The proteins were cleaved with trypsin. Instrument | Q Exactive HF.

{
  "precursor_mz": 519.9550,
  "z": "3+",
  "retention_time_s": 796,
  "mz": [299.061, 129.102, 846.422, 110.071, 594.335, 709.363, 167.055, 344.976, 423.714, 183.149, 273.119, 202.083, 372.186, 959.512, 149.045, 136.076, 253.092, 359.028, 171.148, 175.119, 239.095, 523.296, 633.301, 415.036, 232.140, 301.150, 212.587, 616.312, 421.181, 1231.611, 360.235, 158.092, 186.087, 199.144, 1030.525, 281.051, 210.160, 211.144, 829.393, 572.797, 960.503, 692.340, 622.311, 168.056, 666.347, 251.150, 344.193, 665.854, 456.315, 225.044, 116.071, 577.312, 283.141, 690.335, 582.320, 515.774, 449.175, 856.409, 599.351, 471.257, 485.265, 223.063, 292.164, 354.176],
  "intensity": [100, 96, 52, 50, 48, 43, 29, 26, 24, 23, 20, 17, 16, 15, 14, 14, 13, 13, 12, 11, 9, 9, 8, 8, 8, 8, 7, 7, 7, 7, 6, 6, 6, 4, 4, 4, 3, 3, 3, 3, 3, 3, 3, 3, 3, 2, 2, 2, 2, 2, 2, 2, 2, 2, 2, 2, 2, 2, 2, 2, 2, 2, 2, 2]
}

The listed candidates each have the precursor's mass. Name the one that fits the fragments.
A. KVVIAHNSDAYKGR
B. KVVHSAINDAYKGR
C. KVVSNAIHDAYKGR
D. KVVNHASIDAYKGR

KVVSNAIHDAYKGR (C). The b and y ions that match come to 9 for A, 9 for B, 14 for C and 9 for D.

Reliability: 0.99
Ions assigned:
y7: 846.422
Imm-H: 110.071
y5: 594.335
y6: 709.363
y7++: 423.714
int(SNA): 273.119
int(SN): 202.083
int(VSNA): 372.186
y8: 959.512
Imm-Y: 136.076
int(HD): 253.092
int(VV-CO): 171.148
y1: 175.119
y4: 523.296
y2: 232.140
int(VSN): 301.150
y11++: 616.312
y11: 1231.611
y3: 360.235
y1-NH3: 158.092
int(NA): 186.087
int(VV): 199.144
b2-H2O: 210.160
b2-NH3: 211.144
y7-NH3: 829.393
y10++: 572.797
y6-NH3: 692.340
int(IH): 251.150
y5-NH3: 577.312
int(VSN-H2O): 283.141
b6-NH3: 582.320
y9++: 515.774
b6: 599.351
int(YK): 292.164